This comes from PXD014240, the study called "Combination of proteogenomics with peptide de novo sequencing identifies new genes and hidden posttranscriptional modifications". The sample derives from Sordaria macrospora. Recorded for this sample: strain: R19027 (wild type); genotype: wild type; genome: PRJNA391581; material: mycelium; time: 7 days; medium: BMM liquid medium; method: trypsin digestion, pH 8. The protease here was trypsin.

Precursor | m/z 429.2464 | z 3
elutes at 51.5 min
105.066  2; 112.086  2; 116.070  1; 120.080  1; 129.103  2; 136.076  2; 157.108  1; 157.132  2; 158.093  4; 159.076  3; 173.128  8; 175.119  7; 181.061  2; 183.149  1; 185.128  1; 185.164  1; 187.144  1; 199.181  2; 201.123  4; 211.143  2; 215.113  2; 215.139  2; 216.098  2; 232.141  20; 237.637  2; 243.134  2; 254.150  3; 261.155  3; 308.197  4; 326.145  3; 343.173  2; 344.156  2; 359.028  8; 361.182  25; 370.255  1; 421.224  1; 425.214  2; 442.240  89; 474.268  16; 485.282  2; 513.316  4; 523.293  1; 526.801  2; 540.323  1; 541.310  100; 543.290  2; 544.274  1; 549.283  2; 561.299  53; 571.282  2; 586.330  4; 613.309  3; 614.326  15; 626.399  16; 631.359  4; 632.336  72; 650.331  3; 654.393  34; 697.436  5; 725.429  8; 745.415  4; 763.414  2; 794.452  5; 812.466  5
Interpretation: RLGDVIASLEGR
Probability correct: 0.99
Competing matches: none close
Intensity explained: 89%
Cleavages seen: 8 of 11
Protein match: Adenylate kinase (ADK1, A0A8S9A1C4)
Residues: 10-21
Species: Sordaria macrospora
Observed mass: 1284.717 Da
Fragment matches: 175.119 = y1 | 232.141 = y2 | 361.182 = y3 | 474.268 = y4 | 237.637 = y4++ | 561.299 = y5 | 632.336 = y6 | 745.415 = y7 | 442.240 = b4 | 541.310 = b5 | 654.393 = b6 | 725.429 = b7 | 812.466 = b8 | 157.108 = y1-H2O | 158.093 = y1-NH3 | 215.113 = y2-NH3 | 343.173 = y3-H2O | 344.156 = y3-NH3 | 543.290 = y5-H2O | 544.274 = y5-NH3 | 614.326 = y6-H2O | 425.214 = b4-NH3 | 523.293 = b5-H2O | 794.452 = b8-H2O | 513.316 = a5 | 626.399 = a6 | 697.436 = a7 | 157.132 = int. IA-CO | 159.076 = int. AS | 173.128 = int. SL-CO | 185.128 = int. IA | 201.123 = int. SL | 215.139 = int. LE-CO | 243.134 = int. LE | 112.086 = imm(R-NH3)